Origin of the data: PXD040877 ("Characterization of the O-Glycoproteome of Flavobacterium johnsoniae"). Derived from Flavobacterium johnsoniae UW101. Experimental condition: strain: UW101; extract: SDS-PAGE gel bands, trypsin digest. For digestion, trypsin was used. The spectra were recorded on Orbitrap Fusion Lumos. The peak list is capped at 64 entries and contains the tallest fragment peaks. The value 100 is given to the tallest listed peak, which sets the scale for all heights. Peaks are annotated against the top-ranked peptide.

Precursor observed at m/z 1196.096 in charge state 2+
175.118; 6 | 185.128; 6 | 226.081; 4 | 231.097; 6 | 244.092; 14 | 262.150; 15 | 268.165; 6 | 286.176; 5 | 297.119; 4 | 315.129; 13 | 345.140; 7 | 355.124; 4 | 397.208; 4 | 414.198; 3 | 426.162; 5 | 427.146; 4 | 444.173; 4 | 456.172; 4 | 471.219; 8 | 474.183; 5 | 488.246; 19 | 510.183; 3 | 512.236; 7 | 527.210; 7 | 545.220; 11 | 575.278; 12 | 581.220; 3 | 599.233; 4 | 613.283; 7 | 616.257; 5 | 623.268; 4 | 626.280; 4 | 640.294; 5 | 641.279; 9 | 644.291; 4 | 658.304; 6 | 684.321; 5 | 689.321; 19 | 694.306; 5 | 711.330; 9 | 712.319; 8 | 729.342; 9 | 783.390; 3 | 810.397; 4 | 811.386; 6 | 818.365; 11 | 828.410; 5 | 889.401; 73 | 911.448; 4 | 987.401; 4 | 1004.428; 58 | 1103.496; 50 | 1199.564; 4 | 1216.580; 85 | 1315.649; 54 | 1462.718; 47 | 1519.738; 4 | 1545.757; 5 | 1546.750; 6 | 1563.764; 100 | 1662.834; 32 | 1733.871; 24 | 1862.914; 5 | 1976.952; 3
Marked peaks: 1563.764 is y14, 1216.580 is y11, 889.401 is y8, 1004.428 is y9, 1315.649 is y12, 1103.496 is y10, 1462.718 is y13, 1662.834 is y15, 1733.871 is y16, 689.321 is y6, 488.246 is y4, 262.150 is y2, 244.092 is internal EN, 315.129 is internal NEA, 575.278 is y5, 818.365 is y7, 641.279 is b6-NH3, 711.330 is b7-H2O, 729.342 is b7, 712.319 is b7-NH3, 471.219 is y4-NH3, 512.236 is b5-NH3, 345.140 is internal TEN, 658.304 is b6, 231.097 is internal TE, 1546.750 is y14-NH3, 268.165 is b3-H2O, 175.118 is y1, 185.128 is b2, 811.386 is b8-NH3, 640.294 is b6-H2O, 474.183 is internal TENE, 286.176 is b3, 1862.914 is y17, 1545.757 is y14-H2O, 828.410 is b8, 810.397 is b8-H2O, 1199.564 is y11-NH3, 444.173 is internal ENEA, 987.401 is y9-NH3, 397.208 is b4-H2O, 911.448 is b9-H2O, 226.081 is internal EN-H2O, 297.119 is internal NEA-H2O, 1976.952 is y18, 414.198 is internal NEAV
Best hit: LATENEAVTFVLVDAENSPESR (90%)
Modified residues: none
Calculated mass: 2390.1601 Da
Explained intensity: 90%
Cleavages seen: 19 of 21
Protein match: Thioredoxin domain protein (Fjoh_2116, A5FI27)
Organism: Flavobacterium johnsoniae